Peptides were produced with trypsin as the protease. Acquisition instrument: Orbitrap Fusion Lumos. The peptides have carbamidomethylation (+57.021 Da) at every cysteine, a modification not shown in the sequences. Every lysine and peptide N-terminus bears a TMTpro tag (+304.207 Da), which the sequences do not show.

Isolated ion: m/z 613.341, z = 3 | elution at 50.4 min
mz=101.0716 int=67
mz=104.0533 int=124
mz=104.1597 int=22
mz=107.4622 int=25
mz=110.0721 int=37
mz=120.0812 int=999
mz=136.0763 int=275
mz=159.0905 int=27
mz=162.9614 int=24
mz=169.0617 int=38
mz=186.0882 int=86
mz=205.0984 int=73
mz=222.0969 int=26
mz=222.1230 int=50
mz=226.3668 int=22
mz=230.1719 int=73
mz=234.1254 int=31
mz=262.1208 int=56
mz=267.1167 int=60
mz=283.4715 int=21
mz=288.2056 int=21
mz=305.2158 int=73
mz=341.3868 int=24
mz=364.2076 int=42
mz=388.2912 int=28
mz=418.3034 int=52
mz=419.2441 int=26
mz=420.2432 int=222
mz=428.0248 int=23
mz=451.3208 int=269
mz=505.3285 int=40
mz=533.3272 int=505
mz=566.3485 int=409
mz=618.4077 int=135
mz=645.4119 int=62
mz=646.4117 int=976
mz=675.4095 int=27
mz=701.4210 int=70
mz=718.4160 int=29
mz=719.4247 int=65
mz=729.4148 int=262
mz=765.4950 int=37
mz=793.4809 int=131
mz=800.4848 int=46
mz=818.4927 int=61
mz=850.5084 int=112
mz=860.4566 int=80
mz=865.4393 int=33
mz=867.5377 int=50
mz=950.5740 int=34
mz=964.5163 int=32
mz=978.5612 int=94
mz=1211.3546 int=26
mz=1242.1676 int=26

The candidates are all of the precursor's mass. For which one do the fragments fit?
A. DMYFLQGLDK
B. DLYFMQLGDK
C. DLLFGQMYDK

Answer: C

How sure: very strong, 99%
Marked peaks: 451.3208 (y1); 566.3485 (y2); 729.4148 (y3); 860.4566 (y4); 420.2432 (b1); 533.3272 (b2); 646.4117 (b3); 793.4809 (b4); 850.5084 (b5); 978.5612 (b6); 505.3285 (a2); 186.0882 (int. GQ); 205.0984 (int. FG); 101.0716 (imm Q); 104.0533 (imm M); 120.0812 (imm F); 136.0763 (imm Y); 305.2158 (cleaved tag)